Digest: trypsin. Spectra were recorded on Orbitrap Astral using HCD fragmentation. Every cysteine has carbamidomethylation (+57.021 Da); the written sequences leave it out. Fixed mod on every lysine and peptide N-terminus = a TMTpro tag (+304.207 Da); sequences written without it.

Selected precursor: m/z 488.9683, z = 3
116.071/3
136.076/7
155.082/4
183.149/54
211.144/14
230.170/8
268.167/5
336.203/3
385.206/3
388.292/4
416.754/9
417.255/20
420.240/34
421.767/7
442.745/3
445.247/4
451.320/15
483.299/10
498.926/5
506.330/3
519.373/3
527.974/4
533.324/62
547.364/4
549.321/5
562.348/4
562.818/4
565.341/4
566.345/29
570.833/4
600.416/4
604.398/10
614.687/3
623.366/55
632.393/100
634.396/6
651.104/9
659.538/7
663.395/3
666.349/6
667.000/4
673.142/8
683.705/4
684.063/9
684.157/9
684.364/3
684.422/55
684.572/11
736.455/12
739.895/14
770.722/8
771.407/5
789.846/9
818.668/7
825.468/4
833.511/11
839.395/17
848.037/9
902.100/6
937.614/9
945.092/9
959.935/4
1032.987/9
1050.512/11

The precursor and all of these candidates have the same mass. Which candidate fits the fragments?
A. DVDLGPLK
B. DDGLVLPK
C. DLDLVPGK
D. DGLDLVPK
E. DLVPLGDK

Pick E, DLVPLGDK. Count of matched b and y ions: 2 for A, 2 for B, 3 for C, 2 for D and 9 for E.

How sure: 99%
Peak assignments:
451.320 → y1
566.345 → y2
623.366 → y3
736.455 → y4
833.511 → y5
417.255 → y5 2+
420.240 → b1
533.324 → b2
632.393 → b3
549.321 → y2-NH3
604.398 → a3
183.149 → int PL-CO
211.144 → int PL
268.167 → int PLG